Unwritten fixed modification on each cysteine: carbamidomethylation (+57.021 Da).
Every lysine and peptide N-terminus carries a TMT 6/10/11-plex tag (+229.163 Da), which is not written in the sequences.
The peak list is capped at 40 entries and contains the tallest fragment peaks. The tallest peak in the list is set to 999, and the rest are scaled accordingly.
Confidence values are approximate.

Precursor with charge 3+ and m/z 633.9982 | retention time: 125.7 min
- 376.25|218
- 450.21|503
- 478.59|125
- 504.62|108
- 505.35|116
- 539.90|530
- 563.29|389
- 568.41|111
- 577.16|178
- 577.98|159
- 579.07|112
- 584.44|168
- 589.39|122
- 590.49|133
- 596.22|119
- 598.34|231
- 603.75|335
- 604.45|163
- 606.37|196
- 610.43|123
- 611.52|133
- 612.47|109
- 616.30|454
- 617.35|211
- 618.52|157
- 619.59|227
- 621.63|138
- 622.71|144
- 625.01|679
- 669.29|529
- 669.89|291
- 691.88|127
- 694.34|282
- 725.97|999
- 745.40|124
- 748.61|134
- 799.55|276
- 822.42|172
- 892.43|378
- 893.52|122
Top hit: ETIGDFWQMIFQR (secure)
Calculated monoisotopic mass: 1898.9552 Da
From protein: Receptor-type tyrosine-protein phosphatase C (PTPRC, P08575)
Protein positions: 1041-1053
Taxon: Homo sapiens
Precursor neutral mass: 1898.973 Da
Order not fixed by the main ion series: E1-D5, Q12-R13
Explained peaks: 450.21 [y3] | 539.90 [b7++] | 563.29 [y4] | 603.75 [b8++] | 669.29 [b9++] | 694.34 [y5] | 725.97 [b10++] | 745.40 [b5] | 799.55 [b11++] | 822.42 [y6] | 892.43 [b6] | 893.52 [b6 isotope]

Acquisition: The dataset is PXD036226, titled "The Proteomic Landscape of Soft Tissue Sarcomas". In terms of species, the sample is from Homo sapiens. Recorded for this sample: material: formalin-fixed paraffin-embedded tumour tissue; clinical group: soft tissue sarcoma; mixed: 10 sarcoma patient samples plus pooled reference; fraction: high-pH fraction 05. Digestion protease: trypsin. Acquisition details: instrument Orbitrap Fusion Lumos, fragmentation CID. The fragment scans are low resolution (about ±0.5 m/z).